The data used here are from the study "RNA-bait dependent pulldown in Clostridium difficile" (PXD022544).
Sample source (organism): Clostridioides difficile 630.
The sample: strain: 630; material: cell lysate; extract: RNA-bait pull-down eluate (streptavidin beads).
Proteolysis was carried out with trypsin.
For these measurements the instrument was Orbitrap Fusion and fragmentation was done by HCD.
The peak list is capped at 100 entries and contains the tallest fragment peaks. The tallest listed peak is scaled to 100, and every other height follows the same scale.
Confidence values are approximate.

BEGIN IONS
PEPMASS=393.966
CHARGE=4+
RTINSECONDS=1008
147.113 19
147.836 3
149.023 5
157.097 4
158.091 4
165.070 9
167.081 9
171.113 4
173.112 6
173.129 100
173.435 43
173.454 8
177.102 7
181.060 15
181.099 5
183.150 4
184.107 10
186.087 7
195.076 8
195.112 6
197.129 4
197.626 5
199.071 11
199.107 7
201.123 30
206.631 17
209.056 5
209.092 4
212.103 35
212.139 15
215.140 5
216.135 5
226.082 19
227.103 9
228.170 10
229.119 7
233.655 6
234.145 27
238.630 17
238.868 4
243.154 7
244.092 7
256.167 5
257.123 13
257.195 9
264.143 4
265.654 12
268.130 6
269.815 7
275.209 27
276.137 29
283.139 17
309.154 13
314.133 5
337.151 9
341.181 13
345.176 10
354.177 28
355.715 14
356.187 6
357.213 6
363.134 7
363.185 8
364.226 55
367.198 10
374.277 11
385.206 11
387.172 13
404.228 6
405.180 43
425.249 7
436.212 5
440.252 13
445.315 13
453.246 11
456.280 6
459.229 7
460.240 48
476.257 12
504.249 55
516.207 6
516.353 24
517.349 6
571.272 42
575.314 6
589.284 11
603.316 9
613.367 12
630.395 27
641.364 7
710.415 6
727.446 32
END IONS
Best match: M(ox)KEVVENPNAAVKK, 0.99
Formula: C67H117N19O22S | Calculated monoisotopic mass: 1571.8341 Da | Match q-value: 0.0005 | Protein match: (R)-2-hydroxyisocaproyl-CoA dehydratase beta subunit (hadC, Q5U923) | Protein positions: 8-21 | Taxon: Clostridioides difficile | Neutral mass: 1571.835 Da | Order taken from the database: M1-K2, E6-N7
Identified fragments: {"147.113": "y1", "212.139": "b2-64", "243.154": "y7^3+", "257.123": "int. NAA", "275.209": "y2", "276.137": "b2", "283.139": "int. PNA", "341.181": "b3-64", "354.177": "int. PNAA", "355.715": "y7-17^2+", "357.213": "int. KEV", "364.226": "y7^2+", "374.277": "y3", "387.172": "b3-18", "405.180": "b3", "440.252": "b4-64", "445.315": "y4", "453.246": "int. PNAAV", "456.280": "int. KEVV", "476.257": "b13^3+", "504.249": "b4", "516.353": "y5", "603.316": "b5", "613.367": "y6-17", "630.395": "y6", "710.415": "y7-17", "727.446": "y7"}